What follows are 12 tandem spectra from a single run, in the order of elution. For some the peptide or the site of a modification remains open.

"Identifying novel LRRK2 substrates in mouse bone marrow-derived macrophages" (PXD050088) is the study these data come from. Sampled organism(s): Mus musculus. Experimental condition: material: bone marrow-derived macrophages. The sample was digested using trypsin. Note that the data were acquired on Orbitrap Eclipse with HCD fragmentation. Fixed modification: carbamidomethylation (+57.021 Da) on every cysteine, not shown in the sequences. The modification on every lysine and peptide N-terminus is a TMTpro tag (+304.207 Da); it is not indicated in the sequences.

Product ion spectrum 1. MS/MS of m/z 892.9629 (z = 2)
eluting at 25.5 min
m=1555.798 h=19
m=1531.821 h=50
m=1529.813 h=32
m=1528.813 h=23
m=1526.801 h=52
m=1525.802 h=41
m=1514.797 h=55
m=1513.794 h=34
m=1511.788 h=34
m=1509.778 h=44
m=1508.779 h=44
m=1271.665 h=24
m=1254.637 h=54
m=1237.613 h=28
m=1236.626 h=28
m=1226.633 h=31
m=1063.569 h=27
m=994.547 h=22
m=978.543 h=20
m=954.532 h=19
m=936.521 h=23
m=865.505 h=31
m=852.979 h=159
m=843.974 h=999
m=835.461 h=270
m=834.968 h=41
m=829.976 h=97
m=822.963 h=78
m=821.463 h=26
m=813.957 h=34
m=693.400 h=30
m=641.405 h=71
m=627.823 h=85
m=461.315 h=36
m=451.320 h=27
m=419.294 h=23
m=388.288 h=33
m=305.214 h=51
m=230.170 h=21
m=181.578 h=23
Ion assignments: 843.97 -> p-H3PO4++ | 305.21 -> tag ion | 461.32 -> b1 | 865.51 -> y4 | 1226.63 -> y7-H3PO4 | 693.40 -> b3-H3PO4 | 1236.63 -> b7-H3PO4 | 451.32 -> y1 | 1063.57 -> y6-H3PO4 | 994.55 -> y5 | 978.54 -> b5-H3PO4
First choice: RYS(+79.97)EREEK 99%
PTMs: phosphorylation on S3; Matched intensity: 46%; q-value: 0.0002; Protein: F-box only protein 38 (Fbxo38, Q8BMI0)

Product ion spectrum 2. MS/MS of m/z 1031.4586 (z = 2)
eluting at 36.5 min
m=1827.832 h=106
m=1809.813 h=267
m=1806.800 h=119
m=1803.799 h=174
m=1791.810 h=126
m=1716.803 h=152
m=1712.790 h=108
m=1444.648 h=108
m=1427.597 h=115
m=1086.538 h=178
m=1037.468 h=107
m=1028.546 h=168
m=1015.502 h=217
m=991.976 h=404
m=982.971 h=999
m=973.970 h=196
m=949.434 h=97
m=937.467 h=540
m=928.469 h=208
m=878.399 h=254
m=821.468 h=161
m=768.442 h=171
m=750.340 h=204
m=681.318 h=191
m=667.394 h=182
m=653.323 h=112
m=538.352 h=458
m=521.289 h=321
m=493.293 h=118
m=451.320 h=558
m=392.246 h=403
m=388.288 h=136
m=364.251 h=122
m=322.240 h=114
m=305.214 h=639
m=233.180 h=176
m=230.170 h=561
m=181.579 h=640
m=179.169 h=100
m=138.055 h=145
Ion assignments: 305.21 -> tag ion | 451.32 -> y1 | 538.35 -> y2 | 392.25 -> b1 | 521.29 -> b2 | 878.40 -> b5-H3PO4 | 1015.50 -> y6 | 928.47 -> y5 | 750.34 -> b4-H3PO4 | 681.32 -> b3 | 667.39 -> y3 | 1086.54 -> y7 | 768.44 -> y4 | 364.25 -> a1 | 493.29 -> a2 | 653.32 -> a3 | 949.43 -> b6-H3PO4
First choice: SECS(+79.97)QASCTESK 99%
PTMs: phosphorylation on S4; Matched intensity: 44%; Protein: MORC family CW-type zinc finger protein 3 (Morc3, F7BJB9)

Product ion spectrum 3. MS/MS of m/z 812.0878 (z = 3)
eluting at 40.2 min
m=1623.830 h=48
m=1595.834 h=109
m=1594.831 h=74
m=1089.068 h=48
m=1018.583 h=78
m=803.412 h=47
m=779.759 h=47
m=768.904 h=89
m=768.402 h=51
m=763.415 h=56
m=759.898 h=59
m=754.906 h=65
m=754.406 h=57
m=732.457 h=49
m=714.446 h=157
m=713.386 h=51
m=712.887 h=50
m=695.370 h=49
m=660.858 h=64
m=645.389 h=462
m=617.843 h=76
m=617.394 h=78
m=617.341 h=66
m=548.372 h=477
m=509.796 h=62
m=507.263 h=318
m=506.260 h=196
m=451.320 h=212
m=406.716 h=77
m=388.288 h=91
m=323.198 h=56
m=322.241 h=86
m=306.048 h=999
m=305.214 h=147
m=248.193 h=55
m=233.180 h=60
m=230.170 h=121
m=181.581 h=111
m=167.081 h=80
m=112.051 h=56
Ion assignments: 548.37 -> y2 | 451.32 -> y1 | 714.45 -> y4-H3PO4 | 305.21 -> tag ion | 768.90 -> b11++ iso1 | 617.39 -> y3-H3PO4 | 1018.58 -> b6 | 406.72 -> y4++ | 617.84 -> b8++ iso1 | 617.34 -> b8++ | 660.86 -> b9++ | 509.80 -> b6++ | 768.40 -> b11++ | 695.37 -> b10-H2O++ | 803.41 -> b12-NH3++
First choice: RETVVESQSSQSPS(+79.97)PK 75%; alternatively RETVVESQSSQS(+79.97)PSPK 20%
The doubt is over which residue is modified.
Protein: MKIAA3013 protein (Scaf11, Q6ZPE9)

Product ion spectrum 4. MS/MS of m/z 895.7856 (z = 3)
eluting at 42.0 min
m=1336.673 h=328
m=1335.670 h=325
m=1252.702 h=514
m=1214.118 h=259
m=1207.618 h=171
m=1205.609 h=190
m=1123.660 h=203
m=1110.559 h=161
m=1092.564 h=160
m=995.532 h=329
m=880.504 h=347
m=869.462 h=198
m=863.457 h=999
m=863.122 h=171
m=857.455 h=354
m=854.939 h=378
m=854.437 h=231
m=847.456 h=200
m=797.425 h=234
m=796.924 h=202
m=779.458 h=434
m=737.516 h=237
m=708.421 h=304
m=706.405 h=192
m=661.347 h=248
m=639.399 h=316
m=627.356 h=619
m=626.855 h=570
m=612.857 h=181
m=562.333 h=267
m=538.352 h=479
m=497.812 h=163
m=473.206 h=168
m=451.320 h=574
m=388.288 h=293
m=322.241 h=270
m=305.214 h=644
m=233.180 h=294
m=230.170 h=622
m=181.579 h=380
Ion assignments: 305.21 -> tag ion | 627.36 -> b5++ iso1 | 451.32 -> y1 | 626.86 -> b5++ | 1252.70 -> b5 | 538.35 -> y2 | 779.46 -> y5-H3PO4 | 854.94 -> b9++ iso1 | 880.50 -> y6-H3PO4 | 995.53 -> y7-H3PO4 | 1336.67 -> y10-H3PO4 iso1 | 1335.67 -> y10-H3PO4 | 639.40 -> y3 | 708.42 -> y4-H3PO4 | 562.33 -> b4++ | 737.52 -> b1 | 797.43 -> b8++ iso1 | 854.44 -> b9++ | 1123.66 -> b4 | 796.92 -> b8++ | 863.12 -> p-H3PO4+++ | 497.81 -> b3++ | 1110.56 -> y8-H3PO4
First choice: KQEEEPQDDTAS(+79.97)TSK 98%
PTMs: phosphorylation on S12; Matched intensity: 61%; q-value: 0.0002; Protein: Nucleolar RNA helicase 2 (Ddx21, Q9JIK5)

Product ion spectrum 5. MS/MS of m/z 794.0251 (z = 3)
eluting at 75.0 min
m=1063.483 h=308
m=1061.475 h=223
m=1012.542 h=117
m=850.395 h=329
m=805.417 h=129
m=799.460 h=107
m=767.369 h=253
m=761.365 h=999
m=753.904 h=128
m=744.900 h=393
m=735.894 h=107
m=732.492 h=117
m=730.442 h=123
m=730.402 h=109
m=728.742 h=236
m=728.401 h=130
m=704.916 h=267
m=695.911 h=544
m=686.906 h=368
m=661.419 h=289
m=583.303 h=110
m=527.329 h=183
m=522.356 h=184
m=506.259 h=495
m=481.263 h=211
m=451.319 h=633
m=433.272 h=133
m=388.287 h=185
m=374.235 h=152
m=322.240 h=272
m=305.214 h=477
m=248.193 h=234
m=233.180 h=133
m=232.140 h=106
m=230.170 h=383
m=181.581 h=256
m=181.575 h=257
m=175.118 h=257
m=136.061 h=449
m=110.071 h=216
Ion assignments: 761.37 -> p-H3PO4+++ | 305.21 -> tag ion | 850.40 -> y16-H3PO4++ | 175.12 -> y1 | 481.26 -> y8-H3PO4++ | 527.33 -> y5-H3PO4 | 805.42 -> y7-H3PO4 | 583.30 -> b2 | 232.14 -> y2
First choice: YDSSSTSSSDRYDS(+79.97)LLGR 90%
PTMs: phosphorylation on S14; Matched intensity: 26%; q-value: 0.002; Protein: Protein phosphatase 1 regulatory subunit 12A (Ppp1r12a, Q9DBR7)

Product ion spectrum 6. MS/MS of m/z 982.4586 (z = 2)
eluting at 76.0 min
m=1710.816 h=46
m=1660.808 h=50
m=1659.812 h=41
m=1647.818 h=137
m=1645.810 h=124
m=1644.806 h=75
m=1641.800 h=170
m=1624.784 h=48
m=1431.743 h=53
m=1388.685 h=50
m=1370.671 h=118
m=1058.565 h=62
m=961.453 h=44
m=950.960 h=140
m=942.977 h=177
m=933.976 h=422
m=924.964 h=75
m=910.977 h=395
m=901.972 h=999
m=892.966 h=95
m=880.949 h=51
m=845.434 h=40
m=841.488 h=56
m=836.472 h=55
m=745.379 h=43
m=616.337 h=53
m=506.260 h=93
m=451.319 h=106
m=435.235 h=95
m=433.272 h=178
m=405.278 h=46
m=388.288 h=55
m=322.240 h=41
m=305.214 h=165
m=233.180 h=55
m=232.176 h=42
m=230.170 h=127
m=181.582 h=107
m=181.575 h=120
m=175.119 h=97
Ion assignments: 433.27 -> b1 | 305.21 -> tag ion | 175.12 -> y1 | 841.49 -> y9-CH4SO | 616.34 -> b4-H3PO4 | 1388.69 -> b12-H3PO4 | 405.28 -> a1 | 961.45 -> b7-H3PO4 | 745.38 -> b5-H3PO4
First choice: QGGS(+79.97)ESEAATLAM(+15.99)VGR 60%; alternatively QGGSES(+79.97)EAATLAM(+15.99)VGR 20%; alternatively QGGSESEAAT(+79.97)LAM(+15.99)VGR 5%
The doubt is over which residue is modified.
Protein: Rho GTPase-activating protein 45 (Arhgap45, Q3TBD2)

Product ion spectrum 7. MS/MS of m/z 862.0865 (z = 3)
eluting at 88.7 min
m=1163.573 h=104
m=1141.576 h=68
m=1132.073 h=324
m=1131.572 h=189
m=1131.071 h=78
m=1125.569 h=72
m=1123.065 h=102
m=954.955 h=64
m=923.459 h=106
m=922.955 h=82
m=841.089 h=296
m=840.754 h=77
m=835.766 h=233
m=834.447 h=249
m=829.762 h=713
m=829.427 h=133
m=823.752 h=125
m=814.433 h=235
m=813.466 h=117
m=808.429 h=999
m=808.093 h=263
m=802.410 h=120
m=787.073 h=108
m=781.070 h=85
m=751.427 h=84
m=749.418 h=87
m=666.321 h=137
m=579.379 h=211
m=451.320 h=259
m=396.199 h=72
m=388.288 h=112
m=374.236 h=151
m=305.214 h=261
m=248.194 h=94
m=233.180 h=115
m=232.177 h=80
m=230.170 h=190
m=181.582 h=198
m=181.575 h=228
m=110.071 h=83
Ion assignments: 305.21 -> tag ion | 451.32 -> y1 | 579.38 -> y2 | 829.43 -> p-H3PO4+++ | 751.43 -> y4 | 840.75 -> p-CH4SO+++
First choice: S(+79.97)SSEEVLERDLGM(+15.99)GDQK 50%; alternatively SS(+79.97)SEEVLERDLGM(+15.99)GDQK 5%; alternatively SSS(+79.97)EEVLERDLGM(+15.99)GDQK 5%
The doubt is over which residue is modified.

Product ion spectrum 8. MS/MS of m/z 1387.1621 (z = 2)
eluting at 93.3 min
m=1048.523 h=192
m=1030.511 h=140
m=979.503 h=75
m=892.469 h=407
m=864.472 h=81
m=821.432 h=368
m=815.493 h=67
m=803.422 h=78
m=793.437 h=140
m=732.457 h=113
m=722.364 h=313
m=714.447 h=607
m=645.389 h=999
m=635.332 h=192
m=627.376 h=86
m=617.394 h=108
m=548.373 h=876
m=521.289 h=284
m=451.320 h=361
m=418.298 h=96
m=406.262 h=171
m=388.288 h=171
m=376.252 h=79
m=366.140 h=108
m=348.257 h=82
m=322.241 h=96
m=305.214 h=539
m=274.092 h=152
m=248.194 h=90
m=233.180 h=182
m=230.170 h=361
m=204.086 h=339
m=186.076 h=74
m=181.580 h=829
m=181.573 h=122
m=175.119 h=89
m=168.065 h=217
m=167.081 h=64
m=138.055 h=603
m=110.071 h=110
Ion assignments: 548.37 -> y2 | 714.45 -> y4-H3PO4 | 305.21 -> tag ion | 892.47 -> b6 | 821.43 -> b5 | 451.32 -> y1 | 722.36 -> b4 | 521.29 -> b2 | 1048.52 -> b8-H3PO4 | 635.33 -> b3 | 406.26 -> b1 | 793.44 -> a5 | 617.39 -> y3-H3PO4 | 864.47 -> a6 | 803.42 -> b5-H2O | 979.50 -> b7 | 815.49 -> y5-H3PO4
First choice: TDNSVASS(+79.97)PSSAISTATPS(+79.97)PK 75%; alternatively TDNSVASSPSS(+79.97)AISTATPS(+79.97)PK 5%
The doubt is over which residue is modified.

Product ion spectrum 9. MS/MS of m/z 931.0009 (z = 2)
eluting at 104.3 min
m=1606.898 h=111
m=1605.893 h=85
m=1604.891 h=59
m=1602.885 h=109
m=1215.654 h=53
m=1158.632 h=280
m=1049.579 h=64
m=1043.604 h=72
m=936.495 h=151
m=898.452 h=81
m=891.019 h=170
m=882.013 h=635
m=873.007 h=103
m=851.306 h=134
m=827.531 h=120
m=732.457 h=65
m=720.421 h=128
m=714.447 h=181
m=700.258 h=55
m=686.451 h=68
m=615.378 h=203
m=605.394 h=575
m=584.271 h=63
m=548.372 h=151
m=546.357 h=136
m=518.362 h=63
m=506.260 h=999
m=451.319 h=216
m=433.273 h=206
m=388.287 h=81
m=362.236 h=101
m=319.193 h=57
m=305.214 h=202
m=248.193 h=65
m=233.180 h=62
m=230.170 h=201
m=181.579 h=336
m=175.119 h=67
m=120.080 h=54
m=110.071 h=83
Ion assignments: 882.01 -> p-H3PO4++ | 605.39 -> y3 | 1158.63 -> b9-H3PO4 | 451.32 -> y1 | 433.27 -> b2 | 615.38 -> b4-H3PO4 | 305.21 -> tag ion | 714.45 -> b5-H3PO4 | 936.50 -> y6 | 548.37 -> y2 | 546.36 -> b3 | 720.42 -> y4 | 827.53 -> b6-H3PO4 | 362.24 -> b1 | 1043.60 -> b8-H3PO4 | 1049.58 -> y7 | 518.36 -> a3 | 1215.65 -> b10-H3PO4
First choice: GALS(+79.97)VISEDGPK 99%
PTMs: phosphorylation on S4; Matched intensity: 53%; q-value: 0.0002; Protein: FHF complex subunit HOOK interacting protein 2A (Fhip2a, Q8CDM8)

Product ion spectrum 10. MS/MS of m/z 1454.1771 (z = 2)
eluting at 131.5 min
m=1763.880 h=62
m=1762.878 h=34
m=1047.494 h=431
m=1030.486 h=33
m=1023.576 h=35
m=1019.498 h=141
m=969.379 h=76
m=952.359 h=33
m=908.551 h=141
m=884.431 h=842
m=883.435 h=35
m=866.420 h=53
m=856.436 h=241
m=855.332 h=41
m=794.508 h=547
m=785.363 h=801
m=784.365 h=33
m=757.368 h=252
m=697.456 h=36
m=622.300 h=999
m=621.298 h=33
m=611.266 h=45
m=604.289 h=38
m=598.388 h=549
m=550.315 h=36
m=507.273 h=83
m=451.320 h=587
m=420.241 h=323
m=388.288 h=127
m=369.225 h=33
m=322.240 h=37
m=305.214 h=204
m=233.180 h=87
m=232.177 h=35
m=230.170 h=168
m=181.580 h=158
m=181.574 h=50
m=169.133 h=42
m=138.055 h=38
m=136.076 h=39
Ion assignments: 622.30 -> b3 | 884.43 -> b5 | 785.36 -> b4 | 451.32 -> y1 | 598.39 -> y2 | 794.51 -> y4 | 1047.49 -> b6 | 420.24 -> b1 | 757.37 -> a4 | 856.44 -> a5 | 305.21 -> tag ion | 908.55 -> y5 | 1019.50 -> a6 | 507.27 -> b2 | 1763.88 -> y13-H3PO4 iso1 | 866.42 -> b5-H2O | 136.08 -> immonium Y | 604.29 -> b3-H2O | 697.46 -> y3 | 1023.58 -> y6 | 1762.88 -> y13-H3PO4
First choice: DSDYVYPSLES(+79.97)DEDNPVFK 70%; alternatively DSDYVYPS(+79.97)LESDEDNPVFK 30%
The doubt is over which residue is modified.
Protein: Lysine-specific demethylase PHF2 (Phf2, Q9WTU0)

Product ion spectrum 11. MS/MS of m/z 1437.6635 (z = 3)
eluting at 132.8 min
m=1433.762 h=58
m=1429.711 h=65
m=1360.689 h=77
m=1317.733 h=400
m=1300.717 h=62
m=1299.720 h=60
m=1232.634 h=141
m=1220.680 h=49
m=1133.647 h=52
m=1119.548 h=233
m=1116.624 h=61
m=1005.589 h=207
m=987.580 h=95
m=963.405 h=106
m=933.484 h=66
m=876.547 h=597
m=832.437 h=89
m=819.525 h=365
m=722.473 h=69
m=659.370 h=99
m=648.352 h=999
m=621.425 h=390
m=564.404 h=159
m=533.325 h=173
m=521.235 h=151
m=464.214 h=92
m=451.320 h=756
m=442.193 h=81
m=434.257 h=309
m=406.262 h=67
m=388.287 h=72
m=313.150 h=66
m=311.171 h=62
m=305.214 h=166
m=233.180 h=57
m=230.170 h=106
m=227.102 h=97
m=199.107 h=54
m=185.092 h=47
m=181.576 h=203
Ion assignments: 648.35 -> b3 | 451.32 -> y1 | 876.55 -> y6 | 1317.73 -> y10 | 621.43 -> y3 | 819.53 -> y5 | 434.26 -> b1 | 1119.55 -> b8 | 1005.59 -> y7 | 533.33 -> b2 | 305.21 -> tag ion | 564.40 -> y2 | 1232.63 -> b9 | 659.37 -> y10++ | 227.10 -> PE internal | 987.58 -> y7-H2O | 832.44 -> b5 | 442.19 -> PSQE internal | 1360.69 -> b10 | 722.47 -> y4 | 406.26 -> a1 | 933.48 -> b6 | 313.15 -> PSQ internal | 1429.71 -> b11-H3PO4 | 1300.72 -> y10-NH3 | 1116.62 -> y8-NH3 | 1299.72 -> y10-H2O | 199.11 -> PT internal | 1133.65 -> y8 | 1220.68 -> y9 | 185.09 -> PS internal
First choice: EVDPSTGELQS(+79.97)LQM(+15.99)PESEGPSS(+79.97)LDPSQEGPTGLK 20%; alternatively EVDPSTGELQS(+79.97)LQM(+15.99)PESEGPS(+79.97)SLDPSQEGPTGLK 20%; alternatively EVDPSTGELQS(+79.97)LQM(+15.99)PES(+79.97)EGPSSLDPSQEGPTGLK 20%; alternatively EVDPSTGELQSLQM(+15.99)PES(+79.97)EGPSS(+79.97)LDPSQEGPTGLK 15%
The doubt is over which residue is modified.

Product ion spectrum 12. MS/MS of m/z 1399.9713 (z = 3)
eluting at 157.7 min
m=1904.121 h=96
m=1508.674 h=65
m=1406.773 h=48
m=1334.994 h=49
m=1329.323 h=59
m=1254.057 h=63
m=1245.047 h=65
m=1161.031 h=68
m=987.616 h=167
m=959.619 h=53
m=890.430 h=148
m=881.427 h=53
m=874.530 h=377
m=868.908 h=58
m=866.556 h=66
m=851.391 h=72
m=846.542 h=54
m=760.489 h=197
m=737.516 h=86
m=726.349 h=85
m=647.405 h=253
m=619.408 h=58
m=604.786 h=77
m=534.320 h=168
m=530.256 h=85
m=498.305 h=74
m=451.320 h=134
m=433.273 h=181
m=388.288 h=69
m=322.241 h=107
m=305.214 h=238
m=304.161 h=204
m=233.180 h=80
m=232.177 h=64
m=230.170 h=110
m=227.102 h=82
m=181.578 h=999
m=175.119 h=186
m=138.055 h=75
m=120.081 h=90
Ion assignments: 874.53 -> b5 | 647.41 -> b3 | 305.21 -> tag ion | 304.16 -> y2 | 760.49 -> b4 | 175.12 -> y1 | 433.27 -> b1 | 534.32 -> b2 | 987.62 -> b6 | 890.43 -> y15++ | 120.08 -> immonium F | 530.26 -> y4 | 227.10 -> PE internal | 604.79 -> y10++ | 851.39 -> y7 | 1161.03 -> y20-H3PO4++ | 619.41 -> a3 | 846.54 -> a5 | 959.62 -> a6 | 881.43 -> y15-H2O++
First choice: QTLINIPALNDS(+79.97)DS(+79.97)EVEDISEIESNRSFSPEER 65%; alternatively QTLINIPALNDS(+79.97)DSEVEDIS(+79.97)EIESNRSFSPEER 20%
The doubt is over which residue is modified.